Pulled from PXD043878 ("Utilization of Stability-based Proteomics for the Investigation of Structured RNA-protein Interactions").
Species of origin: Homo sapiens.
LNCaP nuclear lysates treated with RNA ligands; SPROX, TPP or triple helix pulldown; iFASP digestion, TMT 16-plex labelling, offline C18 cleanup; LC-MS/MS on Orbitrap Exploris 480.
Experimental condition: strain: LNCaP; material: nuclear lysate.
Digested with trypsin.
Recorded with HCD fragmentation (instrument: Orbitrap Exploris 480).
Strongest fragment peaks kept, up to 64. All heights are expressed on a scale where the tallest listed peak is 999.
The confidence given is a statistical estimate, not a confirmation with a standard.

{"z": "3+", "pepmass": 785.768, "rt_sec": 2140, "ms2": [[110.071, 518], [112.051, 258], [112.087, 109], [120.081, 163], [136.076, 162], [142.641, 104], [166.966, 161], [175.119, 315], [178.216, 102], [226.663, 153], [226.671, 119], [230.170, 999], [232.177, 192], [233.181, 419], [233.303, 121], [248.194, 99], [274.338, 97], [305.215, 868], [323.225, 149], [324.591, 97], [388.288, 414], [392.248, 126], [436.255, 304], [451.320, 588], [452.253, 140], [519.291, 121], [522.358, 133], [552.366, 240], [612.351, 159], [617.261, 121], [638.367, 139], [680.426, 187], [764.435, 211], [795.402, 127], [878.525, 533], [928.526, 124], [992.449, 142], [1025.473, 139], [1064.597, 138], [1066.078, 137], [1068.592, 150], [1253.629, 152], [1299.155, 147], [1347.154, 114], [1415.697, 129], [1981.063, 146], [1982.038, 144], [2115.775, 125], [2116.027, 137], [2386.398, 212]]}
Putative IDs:
1) (+304.21)-MM(+15.99)FEK(+304.21)GEPTQTK(+304.21) (55%)
2) (+304.21)-M(+15.99)MFEK(+304.21)GEPTQTK(+304.21) (45%)
The fragments leave the site open.
Source protein: LIM domain and actin-binding protein 1 (LIMA1, Q9UHB6)
Location: 199-210
Assignments (best match):
tag ion: 305.215
y1: 451.320
y5: 878.525
b1: 436.255
y2: 552.366
parent-CH4SO+++: 764.435
y3: 680.426
imm F: 120.081
y7: 1064.597
b4-CH4SO: 795.402
b2-CH4SO: 519.291